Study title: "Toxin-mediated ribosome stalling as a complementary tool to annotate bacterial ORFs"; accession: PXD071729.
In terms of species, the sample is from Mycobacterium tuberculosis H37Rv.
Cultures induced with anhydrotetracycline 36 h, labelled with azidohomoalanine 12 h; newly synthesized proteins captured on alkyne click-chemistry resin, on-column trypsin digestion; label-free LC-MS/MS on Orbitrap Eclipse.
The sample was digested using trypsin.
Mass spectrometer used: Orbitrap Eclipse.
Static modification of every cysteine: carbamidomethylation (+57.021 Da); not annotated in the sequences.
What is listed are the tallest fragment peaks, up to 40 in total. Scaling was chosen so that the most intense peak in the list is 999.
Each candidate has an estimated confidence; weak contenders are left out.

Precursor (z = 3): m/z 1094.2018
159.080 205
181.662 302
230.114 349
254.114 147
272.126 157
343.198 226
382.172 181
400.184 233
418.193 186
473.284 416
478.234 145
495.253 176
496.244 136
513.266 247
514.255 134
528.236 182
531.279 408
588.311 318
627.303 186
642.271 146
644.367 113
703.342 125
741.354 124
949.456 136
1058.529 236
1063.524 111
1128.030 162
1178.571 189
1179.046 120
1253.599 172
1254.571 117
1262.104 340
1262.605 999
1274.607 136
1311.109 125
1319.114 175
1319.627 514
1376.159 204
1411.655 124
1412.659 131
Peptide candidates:
- STTQLINPATEEVLASVDHTDANAVDDAVQR (prob. 0.90)
Mods: none
Elemental formula: C136H222N40O54
Mass error: -0.6 ppm
Cleavages seen: 10 of 30
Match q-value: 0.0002
Protein match: Putative succinate-semialdehyde dehydrogenase [NADP(+)] 2 (aldC, O33340)
Stretches of unproven order: S1-Q4, P8-D18, T20-D21, A22-V25, A28-R31
Annotation:
mz,ion
272.126,b3-H2O
343.198,internal TQL
400.184,b4-H2O
418.193,b4
473.284,y4
513.266,b5-H2O
514.255,b5-NH3
531.279,b5
588.311,y5
627.303,internal PATEEV
644.367,b6
703.342,y6
1058.529,y10
1253.599,y24-NH3++
1262.104,y24++
1262.605,y24++ isotope
1274.607,y12
1319.114,y25++
1319.627,y25++ isotope
1411.655,y13
1412.659,y13 isotope